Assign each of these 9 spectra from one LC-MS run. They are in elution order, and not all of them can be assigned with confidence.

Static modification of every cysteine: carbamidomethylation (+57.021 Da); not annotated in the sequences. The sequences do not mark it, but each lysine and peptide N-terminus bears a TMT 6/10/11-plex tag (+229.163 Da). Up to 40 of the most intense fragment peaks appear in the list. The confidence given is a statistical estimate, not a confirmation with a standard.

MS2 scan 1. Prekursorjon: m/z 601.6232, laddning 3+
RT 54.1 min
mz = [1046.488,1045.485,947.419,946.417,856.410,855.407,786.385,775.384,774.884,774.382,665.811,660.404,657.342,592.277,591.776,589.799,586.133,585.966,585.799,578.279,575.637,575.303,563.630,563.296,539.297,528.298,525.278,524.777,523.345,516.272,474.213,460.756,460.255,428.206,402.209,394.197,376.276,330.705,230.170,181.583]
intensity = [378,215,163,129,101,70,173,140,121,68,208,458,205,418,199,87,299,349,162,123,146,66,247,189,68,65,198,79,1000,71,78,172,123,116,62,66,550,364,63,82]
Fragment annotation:
y_2	523.345
y_1	376.276
y_3	660.404
y_3++	330.705
b_8-H3PO4	1045.485
b_5-H3PO4	657.342
b_9-H3PO4++	591.776
b_6-H3PO4	786.385
b_7-H3PO4	946.417
y_5++	460.255
y_6++	524.777
b_4-H3PO4	528.298
cleaved tag	230.170
Top hit: SAAS(ph)EECVHFK
ID confidence: about even
Lower-ranked matches: S(ph)AASEECVHFK (about even)
Too few site-determining ions to place the modification firmly.
Protein match: Endoplasmic reticulum transmembrane protein (PF3D7_1429600, Q8ILG8)
Protein positions: 190-200

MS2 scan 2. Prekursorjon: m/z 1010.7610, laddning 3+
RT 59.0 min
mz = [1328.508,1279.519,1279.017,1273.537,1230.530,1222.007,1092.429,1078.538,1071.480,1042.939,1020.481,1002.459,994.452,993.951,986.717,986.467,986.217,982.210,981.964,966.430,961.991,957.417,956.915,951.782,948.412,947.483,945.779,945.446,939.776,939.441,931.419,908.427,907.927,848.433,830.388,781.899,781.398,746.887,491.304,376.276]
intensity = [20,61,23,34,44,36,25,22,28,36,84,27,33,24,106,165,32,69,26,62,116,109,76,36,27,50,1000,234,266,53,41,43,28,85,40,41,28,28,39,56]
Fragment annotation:
y_6-H2O	945.446
b_12-H3PO4++ iso1	957.417
y_5	848.433
y_7	1020.481
b_12-H3PO4++	956.915
b_18-H3PO4++ iso1	1279.519
y_1	376.276
y_10-H3PO4++ iso1	781.899
b_5	931.419
y_10++	830.388
y_2	491.304
b_14-H3PO4++	1042.939
b_9-H3PO4	1273.537
y_10-H3PO4++	781.398
y_9++	746.887
b_7-H3PO4	1071.480
b_6	1002.459
b_18-H3PO4++	1279.017
Top hit: CNYTYAS(ph)SDS(ph)KDGDNQDDK
ID confidence: more likely than not
Lower-ranked matches: CNYTYASS(ph)DS(ph)KDGDNQDDK (less likely)
Too few site-determining ions to place the modification firmly.
Protein match: Oxidation resistance protein 1 (PF3D7_1344100, C0H5G9)
Protein positions: 680-698

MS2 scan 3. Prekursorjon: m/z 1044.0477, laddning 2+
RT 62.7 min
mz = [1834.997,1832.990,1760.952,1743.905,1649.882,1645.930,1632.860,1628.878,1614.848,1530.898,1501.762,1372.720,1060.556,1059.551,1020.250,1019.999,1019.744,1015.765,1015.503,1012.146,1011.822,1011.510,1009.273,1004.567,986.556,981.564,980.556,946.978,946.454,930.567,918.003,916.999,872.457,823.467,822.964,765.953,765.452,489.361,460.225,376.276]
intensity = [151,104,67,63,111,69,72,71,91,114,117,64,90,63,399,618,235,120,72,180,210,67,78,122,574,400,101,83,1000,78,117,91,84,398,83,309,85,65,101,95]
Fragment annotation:
b_2	460.225
y_1	376.276
y_10-H3PO4++	765.452
y_11-H3PO4++	822.964
b_4	930.567
y_2	489.361
y_8-H3PO4	1059.551
Top hit: DDIKGGS(ph)EEEIK
ID confidence: highly likely
Mass error: +0.2 ppm
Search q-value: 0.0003
Protein match: Acyl-CoA synthetase (PF3D7_1200700, Q8I638)
Protein positions: 813-824

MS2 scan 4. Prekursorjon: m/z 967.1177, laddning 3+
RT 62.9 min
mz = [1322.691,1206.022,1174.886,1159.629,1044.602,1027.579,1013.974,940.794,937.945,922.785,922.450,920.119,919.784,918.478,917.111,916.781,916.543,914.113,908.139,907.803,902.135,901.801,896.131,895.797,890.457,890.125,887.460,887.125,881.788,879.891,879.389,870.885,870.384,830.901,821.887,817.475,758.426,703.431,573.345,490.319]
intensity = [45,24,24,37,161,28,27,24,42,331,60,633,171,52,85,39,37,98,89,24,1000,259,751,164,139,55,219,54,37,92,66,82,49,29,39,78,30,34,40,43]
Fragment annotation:
y_7	1044.602
b_13-H3PO4++ iso1	879.891
y_5	817.475
b_13-H3PO4++	879.389
y_9	1322.691
y_2	490.319
b_3	573.345
y_6	916.543
y_8	1159.629
y_4	703.431
b_5	758.426
y_7-NH3	1027.579
Top hit: TIEANTS(ph)NRNS(ph)YDQVNNVNK
ID confidence: about even
Lower-ranked matches: TIEANT(ph)S(ph)NRNSYDQVNNVNK (less likely); TIEANT(ph)SNRNS(ph)YDQVNNVNK (less likely)
Too few site-determining ions to place the modification firmly.
Protein match: Nuclear migration protein nudC (PF3D7_1336800, Q8IDW4)
Protein positions: 120-139

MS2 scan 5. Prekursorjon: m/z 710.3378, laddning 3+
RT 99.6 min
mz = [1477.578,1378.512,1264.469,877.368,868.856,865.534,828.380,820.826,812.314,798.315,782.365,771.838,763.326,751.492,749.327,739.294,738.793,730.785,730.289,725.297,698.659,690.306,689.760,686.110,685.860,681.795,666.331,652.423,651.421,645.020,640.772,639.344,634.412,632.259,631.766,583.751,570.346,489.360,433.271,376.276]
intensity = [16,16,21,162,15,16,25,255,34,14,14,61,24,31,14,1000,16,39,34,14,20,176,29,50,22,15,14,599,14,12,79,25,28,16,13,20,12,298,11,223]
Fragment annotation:
y_3	652.423
y_2	489.360
y_1	376.276
y_4	751.492
y_3-H2O	634.412
b_9	1264.469
b_10	1378.512
y_5	865.534
b_11	1477.578
b_5	782.365
b_4-H3PO4	570.346
y_5++	433.271
Top hit: T(ph)ASVNGS(ph)EENVYLK
ID confidence: more likely than not
Lower-ranked matches: TAS(ph)VNGS(ph)EENVYLK (less likely)
Too few site-determining ions to place the modification firmly.
Protein match: Uncharacterized protein (PF3D7_1140400, Q8IHW1)
Protein positions: 11-24

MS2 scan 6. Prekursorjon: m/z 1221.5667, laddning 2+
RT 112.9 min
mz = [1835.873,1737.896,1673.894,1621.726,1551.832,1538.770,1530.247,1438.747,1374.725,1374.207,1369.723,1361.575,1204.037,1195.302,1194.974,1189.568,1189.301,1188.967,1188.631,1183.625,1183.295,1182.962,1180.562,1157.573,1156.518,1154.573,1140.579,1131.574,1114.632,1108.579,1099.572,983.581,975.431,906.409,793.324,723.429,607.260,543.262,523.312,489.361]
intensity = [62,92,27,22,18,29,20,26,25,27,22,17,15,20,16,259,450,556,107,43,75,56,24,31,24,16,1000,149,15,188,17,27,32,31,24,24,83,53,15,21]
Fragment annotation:
prec-CH4SO++	1189.568
y_13-H3PO4	1737.896
b_3	607.260
y_13	1835.873
b_3-CH4SO	543.262
b_7-H3PO4	975.431
b_6	906.409
y_6	983.581
y_10-H3PO4	1438.747
b_5	793.324
y_4	723.429
b_12-H3PO4	1621.726
y_9	1369.723
y_11-H3PO4	1551.832
b_10-H3PO4	1361.575
y_2	523.312
Top hit: DM(ox)DGEIS(ph)QEEFLSIM(ox)K
ID confidence: highly likely
Mass error: +1.6 ppm
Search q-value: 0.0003

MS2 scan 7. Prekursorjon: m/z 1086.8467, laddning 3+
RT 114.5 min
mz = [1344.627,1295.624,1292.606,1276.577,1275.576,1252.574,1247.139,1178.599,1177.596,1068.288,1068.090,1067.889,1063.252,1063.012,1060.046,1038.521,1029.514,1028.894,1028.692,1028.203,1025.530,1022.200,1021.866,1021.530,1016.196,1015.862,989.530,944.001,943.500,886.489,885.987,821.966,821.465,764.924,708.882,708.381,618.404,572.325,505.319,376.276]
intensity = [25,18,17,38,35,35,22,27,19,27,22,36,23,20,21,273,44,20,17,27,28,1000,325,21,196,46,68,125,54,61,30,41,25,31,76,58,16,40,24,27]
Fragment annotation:
b_8++ iso1	708.882
b_11++ iso1	886.489
b_8++	708.381
b_12++	943.500
b_10++ iso1	821.966
b_3	572.325
y_8-H3PO4 iso1	1276.577
y_8-H3PO4	1275.576
b_9++	764.924
b_11++	885.987
y_1	376.276
b_10++	821.465
y_2	505.319
y_3	618.404
Top hit: LNDKEQNDILEDYS(ph)S(ph)EEIEK
ID confidence: more likely than not
Lower-ranked matches: LNDKEQNDILEDY(ph)SS(ph)EEIEK (less likely)
Too few site-determining ions to place the modification firmly.
Protein match: Amino acid transporter, putative (PF3D7_1231400, Q8I5A6)
Protein positions: 1650-1669

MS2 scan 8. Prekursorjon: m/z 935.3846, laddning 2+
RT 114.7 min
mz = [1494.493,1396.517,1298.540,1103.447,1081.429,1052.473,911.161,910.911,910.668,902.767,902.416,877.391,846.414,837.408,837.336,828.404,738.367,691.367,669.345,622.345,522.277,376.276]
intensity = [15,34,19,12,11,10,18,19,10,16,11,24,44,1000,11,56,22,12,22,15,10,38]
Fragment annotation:
y_1	376.276
b_9-H3PO4	1396.517
b_4-H3PO4	738.367
b_3	669.345
y_3	622.345
b_9	1494.493
y_4-H3PO4	691.367
y_7-H3PO4	1103.447
b_6	1081.429
b_2	522.277
Top hit: EYFS(ph)NMS(ph)MDK
ID confidence: highly likely
Mass error: +0.7 ppm
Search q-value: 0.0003
Protein match: HECT-type E3 ubiquitin transferase (PF3D7_0826100, Q8IB94)
Protein positions: 2802-2811

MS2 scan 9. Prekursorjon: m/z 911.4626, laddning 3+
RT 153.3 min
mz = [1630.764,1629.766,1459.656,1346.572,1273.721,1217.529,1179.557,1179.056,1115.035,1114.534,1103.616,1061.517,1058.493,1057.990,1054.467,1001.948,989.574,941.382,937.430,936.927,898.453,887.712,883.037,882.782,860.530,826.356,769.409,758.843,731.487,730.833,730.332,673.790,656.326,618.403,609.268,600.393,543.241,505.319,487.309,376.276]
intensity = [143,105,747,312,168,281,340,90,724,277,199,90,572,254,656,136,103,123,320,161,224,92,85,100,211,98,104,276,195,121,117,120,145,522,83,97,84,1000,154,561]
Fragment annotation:
y_2	505.319
b_10	1459.656
b_7	1054.467
y_1	376.276
y_3	618.403
b_9	1346.572
b_8	1217.529
y_5	860.530
y_7	1103.616
y_4	731.487
y_9	1273.721
y_2-H2O	487.309
b_12 iso1	1630.764
b_6	941.382
b_12	1629.766
y_6	989.574
b_5	826.356
y_3-H2O	600.393
Top hit: S(ph)SNDLDIYEIGLNEELLEK
ID confidence: about even
Lower-ranked matches: SS(ph)NDLDIYEIGLNEELLEK (less likely)
Too few site-determining ions to place the modification firmly.
Protein match: Pre-mRNA-processing factor 19 (PF3D7_0308600, O77325)
Protein positions: 142-160

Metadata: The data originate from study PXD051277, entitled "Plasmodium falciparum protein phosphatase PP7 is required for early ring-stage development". The sample analysed here came from Plasmodium falciparum 3D7. Sample conditions: strain: 3D7 DiCre PP7-HA:loxP; material: schizonts (saponin-lysed parasite pellet); medium: RPMI 1640 with Albumax II in human erythrocytes; extract: SMOAC phosphopeptide enrichment, basic reversed-phase fractionation; tmt channels: vehicle (DMSO) vs rapamycin-induced PP7 disruption, 5 each; fraction: fraction 4. Proteins were proteolysed with trypsin. Measured on Orbitrap Eclipse (CID).